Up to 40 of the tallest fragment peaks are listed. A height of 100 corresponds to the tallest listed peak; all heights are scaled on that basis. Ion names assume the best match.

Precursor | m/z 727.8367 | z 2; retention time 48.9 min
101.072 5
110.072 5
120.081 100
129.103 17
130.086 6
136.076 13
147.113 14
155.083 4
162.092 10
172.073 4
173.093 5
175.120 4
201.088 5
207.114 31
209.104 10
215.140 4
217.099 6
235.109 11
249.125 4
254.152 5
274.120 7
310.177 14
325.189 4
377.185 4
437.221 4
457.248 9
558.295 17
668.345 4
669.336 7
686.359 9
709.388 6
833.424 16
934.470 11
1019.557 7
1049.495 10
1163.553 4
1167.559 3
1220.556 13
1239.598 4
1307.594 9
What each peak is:
  147.113 y1
  310.177 y2
  457.248 y3
  558.295 y4
  686.359 y5
  833.424 y6
  934.470 y7
  1049.495 y8
  1163.553 y9
  1220.556 y10
  1307.594 y11
  235.109 b2
  129.103 y1-H2O
  130.086 y1-NH3
  668.345 y5-H2O
  669.336 y5-NH3
  217.099 b2-H2O
  274.120 b3-H2O
  207.114 a2
  172.073 internal-GN
  249.125 internal-TF
  377.185 internal-TFQ
  101.072 imm Q
  120.081 imm F
  136.076 imm Y
Possible identities: {"FSGNDTFQTFYK": "99%"}
Molecular formula: C68H91N15O21 | Theoretical neutral mass: 1453.6514 Da | Mass error: +5.1 ppm | Share of listed intensity explained: 81% | Backbone bonds with an ion: 11 of 11 | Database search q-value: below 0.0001 | Protein's organism: Saccharomyces cerevisiae | Precursor neutral mass: 1453.659 Da

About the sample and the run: Material from Saccharomyces cerevisiae was analysed. Recorded for this sample: material: mitochondria; genotype: wild type; method: Orbitrap Exploris 480, DDA positive mode. The peptides come from proteins digested with trypsin. Fragmentation method: HCD.